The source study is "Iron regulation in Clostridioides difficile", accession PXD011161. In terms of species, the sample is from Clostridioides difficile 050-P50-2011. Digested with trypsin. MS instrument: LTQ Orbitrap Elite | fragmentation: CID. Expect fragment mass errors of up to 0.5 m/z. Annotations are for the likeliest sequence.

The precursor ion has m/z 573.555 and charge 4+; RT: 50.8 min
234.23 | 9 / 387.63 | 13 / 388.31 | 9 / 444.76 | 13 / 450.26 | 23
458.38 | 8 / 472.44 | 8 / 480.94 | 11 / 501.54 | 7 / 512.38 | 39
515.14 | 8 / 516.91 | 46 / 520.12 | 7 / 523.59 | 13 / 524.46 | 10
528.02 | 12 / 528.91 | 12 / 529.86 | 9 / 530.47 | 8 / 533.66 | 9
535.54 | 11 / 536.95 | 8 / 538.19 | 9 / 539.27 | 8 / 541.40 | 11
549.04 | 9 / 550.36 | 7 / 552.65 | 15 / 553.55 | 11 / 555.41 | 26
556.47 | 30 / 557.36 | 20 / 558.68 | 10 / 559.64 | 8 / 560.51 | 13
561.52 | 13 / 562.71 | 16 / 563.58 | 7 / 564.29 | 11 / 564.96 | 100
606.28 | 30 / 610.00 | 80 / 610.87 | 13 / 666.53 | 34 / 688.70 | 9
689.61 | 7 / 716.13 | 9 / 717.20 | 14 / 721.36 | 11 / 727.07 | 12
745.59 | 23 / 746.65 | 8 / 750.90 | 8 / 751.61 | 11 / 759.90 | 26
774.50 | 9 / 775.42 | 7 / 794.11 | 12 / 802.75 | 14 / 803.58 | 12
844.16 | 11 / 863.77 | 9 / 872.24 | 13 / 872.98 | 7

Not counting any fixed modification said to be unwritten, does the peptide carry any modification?
Nope.

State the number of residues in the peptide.
It has 22 residues.

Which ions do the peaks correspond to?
{"y2 +SK": 234.23, "y4 +SE": 450.26, "y6 +GV": 606.28, "y8 +PA": 774.50, "y12 2+": 610.00, "y13 2+ +I": 666.53, "y14 2+ +T": 717.20, "y15 2+ +G": 745.59, "b9 2+": 480.94, "b17 2+": 872.24, "b13 2+ or b21 3+": 716.13}

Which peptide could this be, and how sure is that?
- IPHLNLNGTINDKSPAGVSESK (confidence 99%)